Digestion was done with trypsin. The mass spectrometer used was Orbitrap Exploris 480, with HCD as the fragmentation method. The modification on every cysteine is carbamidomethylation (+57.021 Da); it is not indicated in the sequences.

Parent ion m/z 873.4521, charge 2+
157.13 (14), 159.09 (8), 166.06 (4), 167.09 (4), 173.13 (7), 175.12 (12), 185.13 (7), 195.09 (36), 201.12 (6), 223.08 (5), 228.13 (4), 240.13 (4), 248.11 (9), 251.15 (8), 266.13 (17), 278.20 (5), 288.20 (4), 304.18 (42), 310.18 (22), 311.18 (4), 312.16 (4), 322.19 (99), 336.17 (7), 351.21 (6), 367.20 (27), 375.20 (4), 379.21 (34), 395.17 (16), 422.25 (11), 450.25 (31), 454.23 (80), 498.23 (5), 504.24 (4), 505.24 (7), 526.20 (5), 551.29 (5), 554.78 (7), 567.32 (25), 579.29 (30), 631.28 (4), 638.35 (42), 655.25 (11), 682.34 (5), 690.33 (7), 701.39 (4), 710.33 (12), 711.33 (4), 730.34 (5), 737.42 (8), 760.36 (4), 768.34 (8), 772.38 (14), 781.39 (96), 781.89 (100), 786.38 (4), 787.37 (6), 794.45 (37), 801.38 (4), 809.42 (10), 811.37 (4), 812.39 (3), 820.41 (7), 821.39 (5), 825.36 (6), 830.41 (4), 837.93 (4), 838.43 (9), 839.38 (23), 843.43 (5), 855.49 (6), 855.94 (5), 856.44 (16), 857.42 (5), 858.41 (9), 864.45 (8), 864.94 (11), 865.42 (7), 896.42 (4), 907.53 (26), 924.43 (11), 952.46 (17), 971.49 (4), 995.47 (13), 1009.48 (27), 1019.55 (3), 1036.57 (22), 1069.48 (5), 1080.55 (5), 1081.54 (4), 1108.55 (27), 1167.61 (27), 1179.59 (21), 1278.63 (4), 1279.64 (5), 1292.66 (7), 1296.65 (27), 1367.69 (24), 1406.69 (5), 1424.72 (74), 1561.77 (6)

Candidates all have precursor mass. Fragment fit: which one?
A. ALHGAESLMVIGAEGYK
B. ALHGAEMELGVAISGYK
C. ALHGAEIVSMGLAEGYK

Answer: B
Matching b and y ions: 14 for A, 30 for B and 14 for C.

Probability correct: 99%
Fragment assignments: 157.13 [a2+] | 167.09 [internal-HG-CO] | 173.13 [internal-IS-CO] | 185.13 [b2+] | 195.09 [internal-HG] | 201.12 [internal-IS] | 228.13 [internal-GVA] | 251.15 [internal-LH] | 266.13 [internal-HGA] | 304.18 [b3-H2O+] | 310.18 [y2+] | 322.19 [b3+] | 351.21 [a4+] | 367.20 [y3+] | 379.21 [b4+] | 395.17 [internal-HGAE] | 422.25 [a5+] | 450.25 [b5+] | 454.23 [y4+] | 505.24 [b10++] | 551.29 [a6+] | 554.78 [b11++] | 567.32 [y5+] | 579.29 [b6+] | 638.35 [y6+] | 710.33 [b7+] | 737.42 [y7+] | 772.38 [y15-H2O++] | 781.39 [y15++] | 781.89 [y15++ isotope] | 794.45 [y8+] | 837.93 [y16++] | 839.38 [b8+] | 864.45 [precursor-H2O++] | 864.94 [precursor-NH3++] | 907.53 [y9+] | 952.46 [b9+] | 1009.48 [b10+] | 1019.55 [y10-NH3+] | 1036.57 [y10+] | 1080.55 [a11+] | 1108.55 [b11+] | 1167.61 [y11+] | 1179.59 [b12+] | 1292.66 [b13+] | 1296.65 [y12+] | 1367.69 [y13+] | 1406.69 [y14-H2O+] | 1424.72 [y14+] | 1561.77 [y15+]